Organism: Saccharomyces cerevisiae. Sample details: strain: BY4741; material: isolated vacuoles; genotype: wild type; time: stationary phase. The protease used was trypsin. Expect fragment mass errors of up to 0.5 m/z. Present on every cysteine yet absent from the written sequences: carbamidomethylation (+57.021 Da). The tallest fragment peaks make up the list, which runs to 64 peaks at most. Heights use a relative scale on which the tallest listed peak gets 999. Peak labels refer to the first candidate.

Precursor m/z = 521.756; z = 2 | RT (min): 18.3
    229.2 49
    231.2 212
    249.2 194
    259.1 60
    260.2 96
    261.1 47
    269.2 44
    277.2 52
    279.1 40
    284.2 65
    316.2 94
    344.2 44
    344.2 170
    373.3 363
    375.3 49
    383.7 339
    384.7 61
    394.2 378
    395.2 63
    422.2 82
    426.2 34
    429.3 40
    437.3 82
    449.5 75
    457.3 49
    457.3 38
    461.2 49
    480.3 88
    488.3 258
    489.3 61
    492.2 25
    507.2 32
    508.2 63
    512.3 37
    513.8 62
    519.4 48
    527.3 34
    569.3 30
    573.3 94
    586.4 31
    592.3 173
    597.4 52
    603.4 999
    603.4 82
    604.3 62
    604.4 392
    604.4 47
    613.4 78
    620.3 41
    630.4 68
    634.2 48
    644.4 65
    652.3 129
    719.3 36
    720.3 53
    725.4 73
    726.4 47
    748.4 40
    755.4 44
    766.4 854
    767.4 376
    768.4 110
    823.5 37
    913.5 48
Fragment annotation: 260.2 [y2 +LK]; 373.3 [y3 +I]; 488.3 [y4 +D]; 603.4 [y5 +D]; 766.4 [y6 +Y]; 383.7 [y6++]; 913.5 [y7 +F]; 457.3 [y7++]; 277.2 [b2 +EF]; 586.4 [y5-NH3]; 748.4 [y6-H2O]; 259.1 [b2-H2O]; 422.2 [b3-H2O]; 652.3 [b5-H2O]; 249.2 [a2]; 755.4 [a6]; 489.3 [y4 isotope]; 767.4 [y6 isotope]
Sequences that fit:
1) EFYDDILK [0.99]
PTMs: none
Molecular formula: C49H71N9O16
Theoretical neutral mass: 1041.5019 Da
Intensity explained: 53%
Protein: Alpha-mannosidase (AMS1, P22855)
Position in protein: 540-547
Neutral mass: 1041.497 Da
Specificity: one end was not made by the enzyme